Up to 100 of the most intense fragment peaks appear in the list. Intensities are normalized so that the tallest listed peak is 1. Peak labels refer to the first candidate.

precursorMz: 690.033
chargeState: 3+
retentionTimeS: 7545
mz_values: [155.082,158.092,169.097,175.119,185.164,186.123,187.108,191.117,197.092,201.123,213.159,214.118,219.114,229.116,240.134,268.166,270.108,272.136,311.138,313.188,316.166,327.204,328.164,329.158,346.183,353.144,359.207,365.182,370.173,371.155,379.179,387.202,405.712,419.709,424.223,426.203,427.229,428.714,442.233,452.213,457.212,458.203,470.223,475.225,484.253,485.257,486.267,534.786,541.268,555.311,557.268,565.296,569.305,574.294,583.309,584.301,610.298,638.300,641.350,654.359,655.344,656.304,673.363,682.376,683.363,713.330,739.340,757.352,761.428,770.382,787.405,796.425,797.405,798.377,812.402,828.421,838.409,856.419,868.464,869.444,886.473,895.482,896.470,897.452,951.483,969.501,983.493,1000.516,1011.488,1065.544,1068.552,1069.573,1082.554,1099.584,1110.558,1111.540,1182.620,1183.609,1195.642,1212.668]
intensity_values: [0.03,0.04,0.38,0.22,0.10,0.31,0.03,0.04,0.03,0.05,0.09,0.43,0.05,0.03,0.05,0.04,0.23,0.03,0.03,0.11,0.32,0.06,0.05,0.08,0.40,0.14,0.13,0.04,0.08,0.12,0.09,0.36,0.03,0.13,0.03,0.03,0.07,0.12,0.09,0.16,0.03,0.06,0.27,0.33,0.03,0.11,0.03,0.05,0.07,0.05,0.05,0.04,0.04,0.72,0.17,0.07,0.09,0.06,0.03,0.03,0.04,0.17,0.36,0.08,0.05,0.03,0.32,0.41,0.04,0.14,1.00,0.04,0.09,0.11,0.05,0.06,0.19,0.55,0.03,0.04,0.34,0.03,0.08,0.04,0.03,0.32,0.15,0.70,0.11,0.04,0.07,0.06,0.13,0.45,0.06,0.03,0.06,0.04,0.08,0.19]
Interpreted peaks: 787.405 [y7] | 574.294 [y5] | 1000.516 [y9] | 856.419 [b9] | 1099.584 [y10] | 214.118 [internal VN] | 757.352 [b8] | 346.183 [y3] | 169.097 [b2] | 673.363 [y6] | 387.202 [b4] | 886.473 [y8] | 475.225 [y4] | 316.166 [b3] | 969.501 [b10] | 739.340 [b8-H2O] | 186.123 [internal VN-CO] | 470.223 [internal PGDTV] | 270.108 [internal PGD] | 175.119 [y1] | 1212.668 [y11] | 838.409 [b9-H2O] | 583.309 [internal PGDTVI] | 656.304 [b7] | 983.493 [y9-NH3] | 770.382 [y7-NH3] | 1082.554 [y10-NH3] | 359.207 [a4] | 371.155 [internal PGDT] | 313.188 [internal VNV] | 185.164 [internal VI-CO] | 213.159 [internal VI] | 442.233 [internal NVVE] | 329.158 [y3-NH3] | 1195.642 [y11-NH3] | 427.229 [internal VNVN] | 458.203 [y4-NH3] | 1182.620 [b12] | 327.204 [internal IVN] | 828.421 [a9] | 328.164 [internal NVN] | 201.123 [internal TV] | 557.268 [y5-NH3] | 219.114 [internal AF] | 158.092 [y1-NH3] | 191.117 [internal AF-CO] | 869.444 [y8-NH3] | 484.253 [b5] | 272.136 [y2-NH3] | 457.212 [y4-H2O] | 155.082 [internal PG] | 868.464 [y8-H2O]
Interpretation: PAFAPGDTVIVNVNVVEGNR (confidence 99%)
Bond coverage: 16 of 19
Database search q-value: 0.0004
Taxon: Cupriavidus metallidurans
Cleavage: one end was not made by the enzyme
Order not shown by the fragments: P1-A2, G6-D7, G18-N19

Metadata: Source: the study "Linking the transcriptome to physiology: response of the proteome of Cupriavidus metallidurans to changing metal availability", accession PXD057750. Sample origin: Cupriavidus metallidurans CH34. Protease: trypsin. Data were collected with HCD fragmentation on Orbitrap Exploris 480.